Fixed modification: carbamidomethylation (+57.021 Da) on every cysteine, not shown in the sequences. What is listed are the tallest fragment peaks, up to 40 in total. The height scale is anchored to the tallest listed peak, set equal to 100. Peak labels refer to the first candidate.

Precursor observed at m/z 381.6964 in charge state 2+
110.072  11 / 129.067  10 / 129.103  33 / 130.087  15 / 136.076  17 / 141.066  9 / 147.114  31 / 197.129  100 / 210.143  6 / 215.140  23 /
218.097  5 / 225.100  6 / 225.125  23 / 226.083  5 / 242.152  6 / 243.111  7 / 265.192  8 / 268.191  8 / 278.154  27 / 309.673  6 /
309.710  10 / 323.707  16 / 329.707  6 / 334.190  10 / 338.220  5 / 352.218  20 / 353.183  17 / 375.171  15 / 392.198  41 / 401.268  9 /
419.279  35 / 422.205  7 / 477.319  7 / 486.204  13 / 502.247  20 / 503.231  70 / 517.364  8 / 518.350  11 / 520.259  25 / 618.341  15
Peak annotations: [(129.103, "y1-H2O+"), (130.087, "y1-NH3+"), (147.114, "y1+"), (215.140, "a2+"), (225.125, "b2-H2O+"), (242.152, "internal LQ"), (243.111, "internal QN"), (278.154, "y2+"), (353.183, "b3-H2O+"), (375.171, "y3-NH3+"), (392.198, "y3+"), (502.247, "y4-H2O+"), (503.231, "y4-NH3+"), (520.259, "y4+")]
Putative peptide: ELQNMK
Confidence: uncertain
Competing matches: EIQNMK, uncertain
Leucine and isoleucine cannot be told apart here.

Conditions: The sample is from Homo sapiens. enzyme=trypsin. Fragmentation = HCD.